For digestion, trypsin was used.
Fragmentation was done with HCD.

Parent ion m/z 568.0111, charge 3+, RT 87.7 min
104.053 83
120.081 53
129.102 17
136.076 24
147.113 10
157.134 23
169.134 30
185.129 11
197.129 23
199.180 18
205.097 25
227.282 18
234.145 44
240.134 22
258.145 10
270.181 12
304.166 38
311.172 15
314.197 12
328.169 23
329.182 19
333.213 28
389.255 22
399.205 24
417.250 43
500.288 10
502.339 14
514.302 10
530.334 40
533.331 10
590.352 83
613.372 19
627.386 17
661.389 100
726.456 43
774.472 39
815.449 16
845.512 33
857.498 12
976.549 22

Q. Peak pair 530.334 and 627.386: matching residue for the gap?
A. The gap comes to 97.052. The residue that fits is proline (P), residue mass 97.053.

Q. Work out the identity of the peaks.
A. y1+ +K = 147.113; y2+ +S = 234.145; y3+ +V = 333.213; y5+ +SL = 533.331; y6+ +G = 590.352; y7+ +A = 661.389; y8+ +I = 774.472; y9+ +A = 845.512; y10+ +M = 976.549; b2+ +FG = 205.097; b3+ +V = 304.166; b4+ +I = 417.250; b5+ +I = 530.334; b6+ +P = 627.386; b7+ +V = 726.456; b8+ +M = 857.498; y1-H2O+ = 129.102; a4+ = 389.255; a5+ = 502.339; AI-CO internal = 157.134; PV-CO internal = 169.134; AI internal = 185.129; PV internal = 197.129; GSL-H2O internal = 240.134; GSL internal = 258.145; GVI internal = 270.181; PVM internal = 328.169; IAGS internal = 329.182; PVMA internal = 399.205; immonium M = 104.053; immonium F = 120.081

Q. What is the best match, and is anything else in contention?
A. FGVIIPVMAIAGSLVSK
Match probability: 0.90

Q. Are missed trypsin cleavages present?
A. Zero missed sites.

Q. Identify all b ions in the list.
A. b2, b3, b4, b5, b6, b7 and b8.

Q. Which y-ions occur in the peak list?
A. y1, y2, y3, y5, y6, y7, y8, y9 and y10.